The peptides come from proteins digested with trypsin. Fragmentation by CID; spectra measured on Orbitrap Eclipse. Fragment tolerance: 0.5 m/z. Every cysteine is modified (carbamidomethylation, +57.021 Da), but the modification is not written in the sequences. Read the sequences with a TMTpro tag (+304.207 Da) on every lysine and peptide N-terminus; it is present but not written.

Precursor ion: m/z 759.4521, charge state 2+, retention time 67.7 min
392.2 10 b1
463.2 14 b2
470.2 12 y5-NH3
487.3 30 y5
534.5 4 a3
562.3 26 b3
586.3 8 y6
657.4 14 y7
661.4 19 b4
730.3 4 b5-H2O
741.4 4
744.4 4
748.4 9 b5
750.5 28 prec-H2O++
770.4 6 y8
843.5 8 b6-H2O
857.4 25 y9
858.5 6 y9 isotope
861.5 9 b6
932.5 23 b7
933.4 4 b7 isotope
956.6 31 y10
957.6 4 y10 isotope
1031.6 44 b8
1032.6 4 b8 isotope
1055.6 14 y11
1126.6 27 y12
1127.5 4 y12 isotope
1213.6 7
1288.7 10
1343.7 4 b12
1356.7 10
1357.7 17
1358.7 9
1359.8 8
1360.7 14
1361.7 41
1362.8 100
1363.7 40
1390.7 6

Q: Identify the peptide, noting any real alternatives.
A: SAVVSLAVPSGAR [0.99]

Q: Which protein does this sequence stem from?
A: DUF4097 domain-containing protein (KY5_5408c, A0A291QFY3), residues 85 to 97.